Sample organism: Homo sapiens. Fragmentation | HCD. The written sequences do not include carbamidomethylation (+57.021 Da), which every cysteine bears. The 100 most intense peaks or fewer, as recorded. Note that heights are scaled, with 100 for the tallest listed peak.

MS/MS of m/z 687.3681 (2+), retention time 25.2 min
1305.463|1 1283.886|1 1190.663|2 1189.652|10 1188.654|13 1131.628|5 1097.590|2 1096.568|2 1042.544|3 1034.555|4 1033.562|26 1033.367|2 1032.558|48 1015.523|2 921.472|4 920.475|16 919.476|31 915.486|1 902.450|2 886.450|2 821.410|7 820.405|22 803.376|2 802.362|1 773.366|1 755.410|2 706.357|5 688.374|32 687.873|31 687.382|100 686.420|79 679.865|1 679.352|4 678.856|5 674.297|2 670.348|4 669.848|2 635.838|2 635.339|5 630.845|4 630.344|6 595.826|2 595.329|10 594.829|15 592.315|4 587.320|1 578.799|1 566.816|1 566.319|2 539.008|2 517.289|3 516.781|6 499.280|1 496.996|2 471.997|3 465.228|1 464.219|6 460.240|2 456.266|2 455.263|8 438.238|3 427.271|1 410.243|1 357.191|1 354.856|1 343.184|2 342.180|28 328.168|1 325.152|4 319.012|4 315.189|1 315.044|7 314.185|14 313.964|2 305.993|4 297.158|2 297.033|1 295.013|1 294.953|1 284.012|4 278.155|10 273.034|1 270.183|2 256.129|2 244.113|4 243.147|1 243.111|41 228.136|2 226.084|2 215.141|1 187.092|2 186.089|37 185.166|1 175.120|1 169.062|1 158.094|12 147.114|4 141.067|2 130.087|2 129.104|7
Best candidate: NAGVIVNNKGEMK
Confidence in the match: very high, 99%
Modifications: none
Chemical formula: C57H100N18O19S
Error: +6.1 ppm
Explained intensity: 58%
From protein: Large ribosomal subunit protein uL14 (RPL23, P62829)
Precursor neutral mass: 1372.722 Da
Residues whose order the peaks leave open: G10-E11
Peak assignments: 129.104: y1-H2O | 130.087: y1-NH3 | 147.114: y1 | 158.094: a2 | 169.062: b2-NH3 | 186.089: b2 | 187.092: b2 iso1 | 226.084: b3-NH3 | 228.136: internal AGV | 243.111: b3 | 243.147: internal NK | 244.113: b3 iso1 | 270.183: internal GVI | 278.155: y2 | 314.185: a4 | 315.189: a4 iso1 | 325.152: b4-NH3 | 342.180: b4 | 343.184: b4 iso1 | 357.191: internal NNK | 427.271: a5 | 438.238: b5-NH3 | 455.263: b5 | 456.266: b5 iso1 | 460.240: y8++ | 464.219: y4 | 516.781: y9++ | 566.319: y10++ | 566.816: y10++ iso1 | 592.315: y5 | 594.829: y11++ | 595.329: y11++ iso1 | 595.826: y11++ iso2 | 630.344: y12++ | 630.845: y12++ iso1 | 678.856: prec-NH3++ | 679.352: prec-NH3++ iso1 | 706.357: y6 | 803.376: y7-NH3 | 820.405: y7 | 821.410: y7 iso1 | 902.450: y8-NH3 | 919.476: y8 | 920.475: y8 iso1 | 921.472: y8 iso2 | 1015.523: y9-NH3 | 1032.558: y9 | 1033.562: y9 iso1 | 1096.568: b11 | 1131.628: y10 | 1188.654: y11 | 1189.652: y11 iso1 | 1190.663: y11 iso2